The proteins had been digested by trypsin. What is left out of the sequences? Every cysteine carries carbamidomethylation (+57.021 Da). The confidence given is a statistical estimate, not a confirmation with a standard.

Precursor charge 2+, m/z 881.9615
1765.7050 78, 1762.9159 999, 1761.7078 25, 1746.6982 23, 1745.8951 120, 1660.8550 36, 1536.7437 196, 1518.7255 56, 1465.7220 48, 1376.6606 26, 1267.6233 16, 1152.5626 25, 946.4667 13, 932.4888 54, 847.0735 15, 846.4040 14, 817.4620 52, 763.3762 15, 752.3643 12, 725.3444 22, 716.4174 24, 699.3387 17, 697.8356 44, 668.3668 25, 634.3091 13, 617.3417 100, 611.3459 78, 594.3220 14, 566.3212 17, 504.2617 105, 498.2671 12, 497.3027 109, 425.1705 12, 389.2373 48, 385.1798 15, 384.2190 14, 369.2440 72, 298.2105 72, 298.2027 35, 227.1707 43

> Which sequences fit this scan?
1) LIAAQNGYDTVIDEIK - 0.99

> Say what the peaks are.
ion	m/z
y3	389.2373
y4	504.2617
y5	617.3417
y6	716.4174
y7	817.4620
y8	932.4888
y10	1152.5626
y12²⁺	697.8356
y13	1465.7220
y14	1536.7437
b2	227.1707
b3	298.2105
b4	369.2440
b5	497.3027
b6	611.3459
b7	668.3668
b9	946.4667
y12-H2O	1376.6606
y14-H2O	1518.7255
b6-NH3	594.3220
precursor	1762.9159
int(IAAQ)	384.2190
int(AAQN)	385.1798

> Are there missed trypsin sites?
There are none.

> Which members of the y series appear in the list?
y3, y4, y5, y6, y7, y8, y10, y12, y13 and y14.

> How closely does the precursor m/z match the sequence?
The expected m/z is 881.9647, making the error -3.6 ppm.